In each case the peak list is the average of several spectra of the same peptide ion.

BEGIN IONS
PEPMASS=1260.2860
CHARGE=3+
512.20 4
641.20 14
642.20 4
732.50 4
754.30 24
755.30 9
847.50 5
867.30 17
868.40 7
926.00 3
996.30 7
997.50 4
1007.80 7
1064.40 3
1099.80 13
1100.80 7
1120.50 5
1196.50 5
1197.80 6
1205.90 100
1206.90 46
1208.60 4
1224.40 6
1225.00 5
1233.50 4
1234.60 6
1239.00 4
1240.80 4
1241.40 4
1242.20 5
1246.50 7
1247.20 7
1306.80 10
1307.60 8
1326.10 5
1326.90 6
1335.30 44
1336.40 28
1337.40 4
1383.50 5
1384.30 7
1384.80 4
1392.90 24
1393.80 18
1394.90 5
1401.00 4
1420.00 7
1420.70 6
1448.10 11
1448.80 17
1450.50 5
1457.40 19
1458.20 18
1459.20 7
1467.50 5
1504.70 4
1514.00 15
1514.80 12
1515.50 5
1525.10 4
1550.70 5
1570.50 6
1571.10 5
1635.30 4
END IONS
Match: [Acetyl]-LIIEELLEDGSDPDALYTIEHHLSADDLETLEK [0.99]
Modified residues: acetylation on the N-terminus
Monoisotopic mass: 3777.8360 Da
Protein: Regulator of ribonuclease activity B (rraB, P0AF90)
Location: 16-48
Order not shown by the fragments: L1-E5, S11-D12, P13-D14, A15-Y17, T18-E20, S24-D26, L28-K33
Peak labels:
y_6	732.50
y_13++	754.30
y_7	847.50
y_16++	926.00
y_19++	1099.80
y_10	1120.50
y_21++	1205.90
y_11	1233.50
y_23++	1306.80
y_24++	1335.30
y_25++	1392.90
y_26-H2O++	1448.10
b_13-H2O or y_26-NH3++	1448.80
y_26++	1457.40
y_27++	1514.00
y_28++	1570.50

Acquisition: The sample was prepared from Escherichia coli. Acquired with CID fragmentation. Expect fragment mass errors of up to 0.5 m/z.